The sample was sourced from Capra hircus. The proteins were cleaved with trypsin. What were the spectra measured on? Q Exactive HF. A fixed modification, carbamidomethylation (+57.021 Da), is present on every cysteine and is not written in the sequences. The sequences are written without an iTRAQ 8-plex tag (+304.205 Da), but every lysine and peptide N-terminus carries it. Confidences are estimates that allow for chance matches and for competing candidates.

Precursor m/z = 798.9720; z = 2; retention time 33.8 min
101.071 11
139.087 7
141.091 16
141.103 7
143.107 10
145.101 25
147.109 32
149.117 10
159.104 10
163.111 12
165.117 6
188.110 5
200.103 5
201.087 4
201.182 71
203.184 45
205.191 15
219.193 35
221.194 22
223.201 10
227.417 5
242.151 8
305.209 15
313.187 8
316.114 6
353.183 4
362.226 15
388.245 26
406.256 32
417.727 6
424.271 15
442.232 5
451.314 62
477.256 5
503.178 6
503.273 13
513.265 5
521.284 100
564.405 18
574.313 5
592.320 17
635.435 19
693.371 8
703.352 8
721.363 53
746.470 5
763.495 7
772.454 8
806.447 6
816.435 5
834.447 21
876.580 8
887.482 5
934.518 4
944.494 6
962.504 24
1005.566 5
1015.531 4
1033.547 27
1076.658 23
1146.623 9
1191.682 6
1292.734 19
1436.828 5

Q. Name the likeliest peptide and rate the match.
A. TN(deam)AEIQAIK
Reliability: 0.99

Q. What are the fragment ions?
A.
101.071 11 imm. Q
139.087 7 unassigned
141.091 16 unassigned
141.103 7 unassigned
143.107 10 unassigned
145.101 25 unassigned
147.109 32 unassigned
149.117 10 unassigned
159.104 10 unassigned
163.111 12 unassigned
165.117 6 unassigned
188.110 5 unassigned
200.103 5 int. QA
201.087 4 int. AE
201.182 71 unassigned
203.184 45 unassigned
205.191 15 unassigned
219.193 35 unassigned
221.194 22 unassigned
223.201 10 unassigned
227.417 5 unassigned
242.151 8 int. IQ
305.209 15 intact tag
313.187 8 int. IQA
316.114 6 int. N(deam)AE
353.183 4 unassigned
362.226 15 unassigned
388.245 26 unassigned
406.256 32 b1
417.727 6 unassigned
424.271 15 unassigned
442.232 5 unassigned
451.314 62 y1
477.256 5 unassigned
503.178 6 unassigned
503.273 13 b2-H2O
513.265 5 unassigned
521.284 100 b2
564.405 18 y2
574.313 5 b3-H2O
592.320 17 b3
635.435 19 y3
693.371 8 a4
703.352 8 b4-H2O
721.363 53 b4
746.470 5 y4-NH3
763.495 7 y4
772.454 8 unassigned
806.447 6 a5
816.435 5 b5-H2O
834.447 21 b5
876.580 8 y5
887.482 5 unassigned
934.518 4 unassigned
944.494 6 b6-H2O
962.504 24 b6
1005.566 5 unassigned
1015.531 4 b7-H2O
1033.547 27 b7
1076.658 23 y7
1146.623 9 b8
1191.682 6 y8
1292.734 19 unassigned
1436.828 5 unassigned

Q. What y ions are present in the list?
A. y1, y2, y3, y4, y5, y7 and y8.

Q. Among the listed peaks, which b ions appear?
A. b1, b2, b3, b4, b5, b6, b7 and b8.

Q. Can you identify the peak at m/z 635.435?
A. m/z 635.435, ion y3, the last 3 residues (AIK), charge 1+.

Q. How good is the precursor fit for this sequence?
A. The calculated m/z equals 798.9745; accordingly, the error equals -3.1 ppm.